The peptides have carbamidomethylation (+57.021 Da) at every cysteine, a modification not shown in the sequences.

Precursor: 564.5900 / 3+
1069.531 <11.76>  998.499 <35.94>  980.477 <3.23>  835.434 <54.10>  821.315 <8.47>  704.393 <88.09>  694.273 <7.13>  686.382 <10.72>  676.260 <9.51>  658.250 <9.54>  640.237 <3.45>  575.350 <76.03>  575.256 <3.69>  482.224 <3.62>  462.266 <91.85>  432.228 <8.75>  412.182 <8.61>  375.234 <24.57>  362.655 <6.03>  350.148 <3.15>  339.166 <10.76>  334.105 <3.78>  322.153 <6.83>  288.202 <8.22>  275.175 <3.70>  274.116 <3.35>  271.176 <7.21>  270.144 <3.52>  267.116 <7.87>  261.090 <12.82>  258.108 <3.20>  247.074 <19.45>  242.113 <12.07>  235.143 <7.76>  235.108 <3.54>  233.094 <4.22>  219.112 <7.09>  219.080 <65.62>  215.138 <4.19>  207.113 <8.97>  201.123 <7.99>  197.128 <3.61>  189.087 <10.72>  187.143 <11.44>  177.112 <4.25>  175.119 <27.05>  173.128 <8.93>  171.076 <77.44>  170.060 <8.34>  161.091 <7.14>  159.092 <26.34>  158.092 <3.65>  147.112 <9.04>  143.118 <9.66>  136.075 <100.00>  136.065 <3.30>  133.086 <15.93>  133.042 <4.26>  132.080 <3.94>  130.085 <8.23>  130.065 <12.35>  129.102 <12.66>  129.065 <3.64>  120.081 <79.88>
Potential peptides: {"DMSTSTAYMELSSLR": "firm"}
Mods: none | Calculated mass: 1690.7542 Da | Backbone bonds with an ion: 11 of 14 | Source protein: Immunoglobulin heavy variable 1-58 (IGHV1-58, A0A0C4DH39) | Position in protein: 92-106 | Organism: Homo sapiens | Precursor neutral mass: 1690.748 Da | Stretches of unproven order: D1-M2, T4-T6
Labelled peaks:
136.075 immonium Y
158.092 y1-NH3
161.091 int. ST-CO
171.076 int. ST-H2O
173.128 int. LS-CO
175.119 y1
189.087 int. ST
201.123 int. LS
207.113 int. AY-CO
219.080 a2
233.094 int. ME-CO
235.108 int. AY
247.074 b2
261.090 int. ME
271.176 y2-NH3
288.202 y2
334.105 b3
375.234 y3
462.266 y4
575.350 y5
676.260 b7-H2O
686.382 y6-H2O
694.273 b7
704.393 y6
835.434 y7
980.477 y8-H2O
998.499 y8
1069.531 y9

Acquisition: The sample originates from Homo sapiens. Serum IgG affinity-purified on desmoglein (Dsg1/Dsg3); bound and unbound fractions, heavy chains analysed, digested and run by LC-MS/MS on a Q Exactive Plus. Experimental condition: material: serum antibodies; extract: desmoglein affinity-purified (bound) fraction; method: LC-MS/MS, Q Exactive Plus. Peptides were generated by digestion with trypsin. Fragment ions were generated by HCD.